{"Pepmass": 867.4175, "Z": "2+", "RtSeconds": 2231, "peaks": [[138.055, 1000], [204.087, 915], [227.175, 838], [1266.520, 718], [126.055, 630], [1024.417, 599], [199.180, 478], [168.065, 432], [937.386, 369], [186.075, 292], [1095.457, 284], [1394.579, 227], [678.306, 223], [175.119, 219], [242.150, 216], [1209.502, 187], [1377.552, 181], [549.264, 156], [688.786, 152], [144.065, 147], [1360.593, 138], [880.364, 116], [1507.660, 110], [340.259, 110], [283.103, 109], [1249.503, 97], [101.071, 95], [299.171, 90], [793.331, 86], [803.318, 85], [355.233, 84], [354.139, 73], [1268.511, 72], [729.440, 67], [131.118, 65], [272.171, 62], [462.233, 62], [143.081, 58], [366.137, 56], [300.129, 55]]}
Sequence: ILIQGNASGSDESSAER (prob. 99%)
Mods: none; Calculated mass: 1732.8228 Da; Share of listed intensity explained: 58%; Cleavages seen: 13 of 16; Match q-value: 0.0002; Measured neutral mass: 1732.820 Da
What each peak is:
227.18: b2+
1266.52: y13+
1024.42: y10+
199.18: a2+
937.39: y9+
1095.46: y11+
1394.58: y14+
678.31: y6+
175.12: y1+
242.15: int IQ
1209.50: y12+
1377.55: y14-NH3+
549.26: y5+
688.79: y14-H2O++
880.36: y8+
1507.66: y15+
340.26: b3+
1249.50: y13-NH3+
101.07: imm. Q
299.17: int IQG
793.33: y7+
355.23: int LIQ
462.23: y4+
300.13: int QGN

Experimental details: organism=Drosophila melanogaster. Digested with trypsin. MS/MS on Q Exactive, fragmentation by HCD.